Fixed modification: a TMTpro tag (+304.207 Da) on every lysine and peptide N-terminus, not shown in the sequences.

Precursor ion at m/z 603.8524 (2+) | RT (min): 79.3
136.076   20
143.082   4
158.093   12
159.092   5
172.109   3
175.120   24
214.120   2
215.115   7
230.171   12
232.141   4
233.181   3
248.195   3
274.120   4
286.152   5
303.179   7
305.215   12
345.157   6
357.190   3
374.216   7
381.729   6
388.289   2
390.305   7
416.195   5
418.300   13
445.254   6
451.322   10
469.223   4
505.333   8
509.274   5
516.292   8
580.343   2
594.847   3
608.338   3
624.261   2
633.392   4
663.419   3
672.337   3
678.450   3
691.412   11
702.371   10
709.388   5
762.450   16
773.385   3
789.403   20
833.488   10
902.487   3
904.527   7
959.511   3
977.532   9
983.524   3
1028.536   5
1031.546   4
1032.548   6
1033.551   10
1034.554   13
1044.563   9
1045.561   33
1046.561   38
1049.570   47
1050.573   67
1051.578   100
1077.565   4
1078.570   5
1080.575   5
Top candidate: LSWAAAAGR
Estimated confidence: 99%
Next best: none found
Modifications: only the fixed ones | Molecular formula: C48[13C]7H88N14[15N]2O14 | Share of listed intensity explained: 32% | From protein: Ubiquitin carboxyl-terminal hydrolase 24 (Usp24, B1AY13) | Residues: 1334-1342 | Protein's organism: Mus musculus | Measured neutral mass: 1205.690 Da | Stretches of unproven order: none
Fragment assignments:
158.093  y1-NH3+
159.092  immonium W
175.120  y1+
214.120  internal AAA
215.115  y2-NH3+
232.141  y2+
286.152  y3-NH3+
303.179  y3+
305.215  cleaved tag
345.157  internal SWA
357.190  y4-NH3+
374.216  y4+
390.305  a1+
416.195  internal SWAA
418.300  b1+
445.254  y5+
505.333  b2+
516.292  y6+
594.847  precursor-H2O++
663.419  a3+
691.412  b3+
702.371  y7+
762.450  b4+
789.403  y8+
833.488  b5+
904.527  b6+

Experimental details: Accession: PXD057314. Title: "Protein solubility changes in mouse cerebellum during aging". Material from Mus musculus was analysed. The study examines how protein solubility in mouse cerebellum changes with age, profiling soluble and insoluble (insolubilome) tissue fractions. Samples were pooled in one 18-plex TMT set, and each run is one basic pH reverse phase fraction of that pooled mix. Conditions of this sample: run type: fraction series; material: cerebellum; fraction: 20. Protease used: trypsin. Measured on Orbitrap Exploris 480 (HCD).